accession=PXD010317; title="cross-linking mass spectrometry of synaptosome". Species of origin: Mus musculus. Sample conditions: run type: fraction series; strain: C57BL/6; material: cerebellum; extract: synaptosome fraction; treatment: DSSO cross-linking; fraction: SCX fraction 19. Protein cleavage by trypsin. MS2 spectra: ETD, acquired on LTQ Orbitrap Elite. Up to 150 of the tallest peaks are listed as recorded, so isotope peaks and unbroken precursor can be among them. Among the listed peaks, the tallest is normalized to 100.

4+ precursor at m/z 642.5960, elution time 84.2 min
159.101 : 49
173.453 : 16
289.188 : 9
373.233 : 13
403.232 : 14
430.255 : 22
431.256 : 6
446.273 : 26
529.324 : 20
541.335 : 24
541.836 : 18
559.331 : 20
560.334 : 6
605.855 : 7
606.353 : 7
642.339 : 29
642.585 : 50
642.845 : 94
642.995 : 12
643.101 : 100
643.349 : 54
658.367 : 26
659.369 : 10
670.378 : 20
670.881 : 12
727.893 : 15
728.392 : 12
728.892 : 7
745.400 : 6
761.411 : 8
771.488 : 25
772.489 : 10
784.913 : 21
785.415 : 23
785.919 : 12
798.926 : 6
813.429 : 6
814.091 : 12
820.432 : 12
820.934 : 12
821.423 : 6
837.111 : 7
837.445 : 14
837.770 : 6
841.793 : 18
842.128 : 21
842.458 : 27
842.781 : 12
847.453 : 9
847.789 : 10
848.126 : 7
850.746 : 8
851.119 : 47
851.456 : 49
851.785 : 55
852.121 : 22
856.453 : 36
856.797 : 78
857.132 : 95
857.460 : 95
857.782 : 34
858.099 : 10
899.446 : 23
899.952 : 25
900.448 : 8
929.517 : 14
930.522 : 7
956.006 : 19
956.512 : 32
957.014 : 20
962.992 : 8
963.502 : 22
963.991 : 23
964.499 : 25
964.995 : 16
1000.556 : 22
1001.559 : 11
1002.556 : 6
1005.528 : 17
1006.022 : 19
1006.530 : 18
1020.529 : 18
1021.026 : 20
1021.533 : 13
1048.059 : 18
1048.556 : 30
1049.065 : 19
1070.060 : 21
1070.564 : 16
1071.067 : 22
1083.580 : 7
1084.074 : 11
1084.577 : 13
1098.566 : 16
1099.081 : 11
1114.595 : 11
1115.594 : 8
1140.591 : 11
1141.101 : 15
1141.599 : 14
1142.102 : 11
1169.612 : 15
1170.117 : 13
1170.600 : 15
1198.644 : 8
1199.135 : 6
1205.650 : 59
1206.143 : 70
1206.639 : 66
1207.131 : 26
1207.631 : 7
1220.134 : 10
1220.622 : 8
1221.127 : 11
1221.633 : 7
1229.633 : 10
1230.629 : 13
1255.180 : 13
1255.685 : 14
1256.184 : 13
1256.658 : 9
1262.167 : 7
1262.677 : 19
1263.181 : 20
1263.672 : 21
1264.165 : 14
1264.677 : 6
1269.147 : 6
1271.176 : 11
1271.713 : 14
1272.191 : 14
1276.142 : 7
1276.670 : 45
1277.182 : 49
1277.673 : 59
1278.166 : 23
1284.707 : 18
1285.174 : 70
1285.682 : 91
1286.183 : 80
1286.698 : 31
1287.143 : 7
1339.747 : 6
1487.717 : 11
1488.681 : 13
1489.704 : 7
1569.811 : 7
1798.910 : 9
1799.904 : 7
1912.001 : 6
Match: LTGNRLVRPGEEDNAAISEVGTIR [high, 99%]
Modifications: none
Molecular formula: C107H183N35O38
Theoretical neutral mass: 2566.3463 Da
Share of listed intensity explained: 39%
Bonds covered: 17 of 23
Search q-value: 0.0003
Residues the ladder does not order: T2-G3, L6-V7, R8-G10, A16-I17, T22-I23
Fragment annotation:
* 446.273 = y4
* 159.101 = z1
* 373.233 = z3
* 430.255 = z4
* 529.324 = z5
* 658.367 = z6
* 745.400 = z7
* 929.517 = z9
* 1000.556 = z10
* 1114.595 = z11
* 1229.633 = z12
* 1487.717 = z14
* 899.446 = z17^2
* 1005.528 = z19^2
* 1083.580 = z20^2
* 1140.591 = z21^2
* 813.429 = z23^3
* 289.188 = c3
* 403.232 = c4
* 559.331 = c5
* 771.488 = c7
* 541.335 = c10^2
* 605.855 = c11^2
* 1339.747 = c12
* 670.378 = c12^2
* 727.893 = c13^2
* 784.913 = c14^2
* 820.432 = c15^2
* 956.006 = c18^2
* 1020.529 = c19^2
* 1070.060 = c20^2
* 1098.566 = c21^2
* 1205.650 = c23^2
* 1001.559 = z10+1
* 1230.629 = z12+1
* 1798.910 = z17+1
* 856.453 = precursor^3
* 431.256 = z4+i
* 541.836 = c10^2+i
* 560.334 = c5+i
* 606.353 = c11^2+i
* 659.369 = z6+i
* 670.881 = c12^2+i
* 728.392 = c13^2+i
* 728.892 = c13^2+2i
* 772.489 = c7+i
* 785.415 = c14^2+i
* 785.919 = c14^2+2i
* 820.934 = c15^2+i
* 899.952 = z17^2+i
* 900.448 = z17^2+2i
* 930.522 = z9+i
* 956.512 = c18^2+i
* 957.014 = c18^2+2i
* 1002.556 = z10+1+i
* 1006.022 = z19^2+i
* 1006.530 = z19^2+2i
* 1021.026 = c19^2+i
* 1021.533 = c19^2+2i
* 1070.564 = c20^2+i
* 1071.067 = c20^2+2i
* 1084.074 = z20^2+i
* 1084.577 = z20^2+2i
* 1115.594 = z11+i
* 1141.101 = z21^2+i
* 1141.599 = z21^2+2i
* 1142.102 = z21^2+3i
* 1206.143 = c23^2+i
* 1206.639 = c23^2+2i
* 1207.131 = c23^2+3i
* 1799.904 = z17+1+i